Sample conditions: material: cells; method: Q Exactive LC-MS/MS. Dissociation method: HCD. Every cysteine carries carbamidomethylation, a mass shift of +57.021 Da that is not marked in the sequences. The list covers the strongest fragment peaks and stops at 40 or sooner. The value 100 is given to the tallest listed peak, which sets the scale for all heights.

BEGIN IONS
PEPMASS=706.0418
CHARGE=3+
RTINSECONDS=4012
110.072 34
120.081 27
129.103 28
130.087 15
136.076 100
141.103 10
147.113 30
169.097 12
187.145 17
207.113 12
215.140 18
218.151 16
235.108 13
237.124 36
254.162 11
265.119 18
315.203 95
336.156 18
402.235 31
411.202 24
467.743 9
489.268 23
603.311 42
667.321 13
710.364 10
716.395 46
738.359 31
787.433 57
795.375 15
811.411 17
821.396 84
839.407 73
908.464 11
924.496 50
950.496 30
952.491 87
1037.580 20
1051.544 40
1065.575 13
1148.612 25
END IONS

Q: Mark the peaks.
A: y1 +K 147.113 | y2 +A 218.151 | y3 +P 315.203 | y4 +S 402.235 | y5 +S 489.268 | y6 +N 603.311 | y7 +I 716.395 | y8 +A 787.433 | y9 +Y 950.496 | y10 +T 1051.544 | b2 +PR 254.162 | b5 +YSY 667.321 | b6 +A 738.359 | b7 +T 839.407 | b8 +L 952.491 | b9 +I 1065.575 | y1-H2O 129.103 | y1-NH3 130.087 | b7-H2O 821.396 | b7-H2O^2 411.202 | b8-H2O^2 467.743 | b10-H2O 1148.612 | a6 710.364 | a7 811.411 | a8 924.496 | a9 1037.580 | internal PA-CO 141.103 | internal PA 169.097 | internal TL-CO 187.145 | internal YA-CO 207.113 | internal TL 215.140 | internal YA 235.108 | internal TY-CO 237.124 | internal TY 265.119 | internal YAT 336.156 | Imm-Y 136.076

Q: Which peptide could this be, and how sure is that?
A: PRYSYATLITYAINSSPAK (confidence 99%)

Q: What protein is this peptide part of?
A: Forkhead box protein J2 (FOXJ2, Q9P0K8), residues 67 to 85.

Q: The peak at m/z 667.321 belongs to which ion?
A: Identity of m/z 667.321: b5 - the first 5 residues (PRYSY), charge 1+.

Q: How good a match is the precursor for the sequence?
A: Calculated m/z: 706.0406; error: +1.7 ppm.